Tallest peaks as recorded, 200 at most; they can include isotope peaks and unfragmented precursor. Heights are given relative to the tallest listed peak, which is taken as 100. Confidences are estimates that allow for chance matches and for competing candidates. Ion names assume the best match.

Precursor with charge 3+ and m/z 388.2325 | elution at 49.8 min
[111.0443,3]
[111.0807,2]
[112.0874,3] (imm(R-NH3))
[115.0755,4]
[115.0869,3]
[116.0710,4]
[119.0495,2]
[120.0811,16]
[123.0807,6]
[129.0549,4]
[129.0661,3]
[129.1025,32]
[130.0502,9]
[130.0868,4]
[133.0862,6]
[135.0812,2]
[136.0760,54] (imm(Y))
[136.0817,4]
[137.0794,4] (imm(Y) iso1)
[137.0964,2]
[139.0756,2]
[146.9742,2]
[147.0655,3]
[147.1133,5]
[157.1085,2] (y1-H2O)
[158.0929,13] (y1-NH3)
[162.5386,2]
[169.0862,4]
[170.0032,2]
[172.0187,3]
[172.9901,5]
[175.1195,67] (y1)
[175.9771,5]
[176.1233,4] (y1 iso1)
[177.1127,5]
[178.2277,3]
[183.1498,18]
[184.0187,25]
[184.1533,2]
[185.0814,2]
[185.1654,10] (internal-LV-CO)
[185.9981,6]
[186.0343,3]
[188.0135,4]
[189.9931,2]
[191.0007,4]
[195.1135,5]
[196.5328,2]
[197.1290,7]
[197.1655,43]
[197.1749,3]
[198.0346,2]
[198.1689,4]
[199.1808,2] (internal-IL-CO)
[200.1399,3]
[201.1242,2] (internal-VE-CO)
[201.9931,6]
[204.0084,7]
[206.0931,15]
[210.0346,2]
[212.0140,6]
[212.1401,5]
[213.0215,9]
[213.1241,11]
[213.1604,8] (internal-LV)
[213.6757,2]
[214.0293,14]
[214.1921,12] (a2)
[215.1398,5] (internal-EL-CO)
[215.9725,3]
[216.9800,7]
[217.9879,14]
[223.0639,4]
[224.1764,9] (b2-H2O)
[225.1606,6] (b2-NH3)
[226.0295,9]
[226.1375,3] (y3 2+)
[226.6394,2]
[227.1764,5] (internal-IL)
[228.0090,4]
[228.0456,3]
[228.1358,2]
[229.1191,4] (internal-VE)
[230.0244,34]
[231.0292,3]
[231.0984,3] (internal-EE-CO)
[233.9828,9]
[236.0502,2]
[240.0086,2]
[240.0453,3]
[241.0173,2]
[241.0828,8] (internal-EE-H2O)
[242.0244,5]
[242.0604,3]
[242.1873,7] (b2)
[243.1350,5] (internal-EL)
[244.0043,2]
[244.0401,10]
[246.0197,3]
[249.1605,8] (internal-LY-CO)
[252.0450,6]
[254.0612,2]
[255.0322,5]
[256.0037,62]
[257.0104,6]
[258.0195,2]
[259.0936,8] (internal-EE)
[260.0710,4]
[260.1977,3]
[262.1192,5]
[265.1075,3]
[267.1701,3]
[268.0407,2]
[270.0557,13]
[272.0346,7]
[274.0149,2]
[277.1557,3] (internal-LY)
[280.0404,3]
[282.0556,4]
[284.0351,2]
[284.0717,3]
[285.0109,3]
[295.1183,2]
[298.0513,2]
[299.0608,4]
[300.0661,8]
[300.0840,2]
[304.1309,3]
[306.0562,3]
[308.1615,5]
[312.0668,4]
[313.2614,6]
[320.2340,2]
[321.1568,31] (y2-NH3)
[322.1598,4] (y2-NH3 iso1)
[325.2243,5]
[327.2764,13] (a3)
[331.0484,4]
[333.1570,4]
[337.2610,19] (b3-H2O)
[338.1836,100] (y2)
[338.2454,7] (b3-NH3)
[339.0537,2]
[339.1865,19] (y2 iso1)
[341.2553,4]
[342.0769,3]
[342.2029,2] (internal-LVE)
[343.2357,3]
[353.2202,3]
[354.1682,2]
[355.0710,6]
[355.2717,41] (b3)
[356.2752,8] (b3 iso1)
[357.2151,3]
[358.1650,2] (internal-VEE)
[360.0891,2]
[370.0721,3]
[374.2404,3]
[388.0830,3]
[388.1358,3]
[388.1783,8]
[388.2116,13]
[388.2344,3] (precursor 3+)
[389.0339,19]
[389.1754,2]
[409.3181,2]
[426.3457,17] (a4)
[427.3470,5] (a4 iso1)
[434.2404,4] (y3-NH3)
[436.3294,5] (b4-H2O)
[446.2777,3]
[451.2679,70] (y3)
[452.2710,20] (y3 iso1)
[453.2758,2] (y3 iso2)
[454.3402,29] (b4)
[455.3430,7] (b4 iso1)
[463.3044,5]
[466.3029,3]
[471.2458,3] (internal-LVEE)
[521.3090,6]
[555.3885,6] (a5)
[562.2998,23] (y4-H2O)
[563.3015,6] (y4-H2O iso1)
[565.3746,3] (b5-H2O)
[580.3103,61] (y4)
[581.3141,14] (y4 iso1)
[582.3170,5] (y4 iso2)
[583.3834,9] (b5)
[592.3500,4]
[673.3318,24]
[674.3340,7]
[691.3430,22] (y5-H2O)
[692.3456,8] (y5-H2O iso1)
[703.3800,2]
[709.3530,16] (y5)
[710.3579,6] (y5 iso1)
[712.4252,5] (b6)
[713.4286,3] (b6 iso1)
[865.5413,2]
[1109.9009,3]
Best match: KILVEELYR 99%
Mods: none
Formula: C54H91N13O15
Calculated monoisotopic mass: 1161.6758 Da
Cleavages seen: 7 of 8
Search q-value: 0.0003
Probable co-eluting peptide: KIFGQAFNIK/3 at m/z 389.23, with 147.1133 [y1]; 260.1977 [y2]; 374.2404 [y3]; 446.2777 [b4]; 521.3090 [y4]; 592.3500 [y5]

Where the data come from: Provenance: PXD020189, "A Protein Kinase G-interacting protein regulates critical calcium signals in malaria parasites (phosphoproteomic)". Biological source: Plasmodium berghei ANKA. Sample details: strain: ANKA. Digestion enzyme: trypsin. MS instrument: Orbitrap Fusion Lumos.